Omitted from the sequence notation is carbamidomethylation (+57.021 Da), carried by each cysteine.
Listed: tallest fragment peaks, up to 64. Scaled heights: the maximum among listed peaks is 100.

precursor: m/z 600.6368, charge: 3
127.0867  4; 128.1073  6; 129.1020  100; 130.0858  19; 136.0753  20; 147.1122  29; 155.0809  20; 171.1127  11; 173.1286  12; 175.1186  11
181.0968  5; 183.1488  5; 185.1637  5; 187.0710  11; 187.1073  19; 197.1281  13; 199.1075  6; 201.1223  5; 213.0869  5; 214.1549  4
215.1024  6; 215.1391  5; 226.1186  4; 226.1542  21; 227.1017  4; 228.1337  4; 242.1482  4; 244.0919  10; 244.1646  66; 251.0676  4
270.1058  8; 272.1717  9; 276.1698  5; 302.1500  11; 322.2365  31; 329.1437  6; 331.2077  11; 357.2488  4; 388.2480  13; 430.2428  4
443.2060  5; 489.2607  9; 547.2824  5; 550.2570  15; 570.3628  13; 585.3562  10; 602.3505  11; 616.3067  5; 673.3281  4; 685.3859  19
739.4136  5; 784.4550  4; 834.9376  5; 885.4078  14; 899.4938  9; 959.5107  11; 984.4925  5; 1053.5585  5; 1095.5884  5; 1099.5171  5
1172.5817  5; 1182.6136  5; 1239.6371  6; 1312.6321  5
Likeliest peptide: MPGFKGEGPDVDVNLPK
Estimated confidence: secure, 99%
Chemical formula: C80H126N20O25S
Calculated monoisotopic mass: 1798.8924 Da
Error: -2.1 ppm
Intensity explained: 47%
Bond coverage: 11 of 16
Protein: Neuroblast differentiation-associated protein AHNAK (AHNAK, Q09666)
Protein's organism: Homo sapiens
Measured neutral mass: 1798.889 Da
Peak assignments:
m/z 129.1020: y1-H2O
m/z 130.0858: y1-NH3
m/z 147.1122: y1
m/z 226.1542: y2-H2O
m/z 244.0919: int(GEG)
m/z 244.1646: y2
m/z 302.1500: int(PGF)
m/z 329.1437: int(DVN)
m/z 357.2488: y3
m/z 430.2428: int(PGFK)
m/z 570.3628: y5
m/z 616.3067: int(PGFKGE)
m/z 685.3859: y6
m/z 784.4550: y7
m/z 834.9376: y16++
m/z 899.4938: y8
m/z 1053.5585: y10
m/z 1182.6136: y11
m/z 1239.6371: y12

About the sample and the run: The sample analysed here came from Homo sapiens. The sample: material: colon mucosa biopsy (sigmoid); clinical group: ulcerative colitis (non-inflamed tissue); method: nanoLC C18, Q Exactive Plus, positive DDA, label-free. Fragmentation mode: HCD.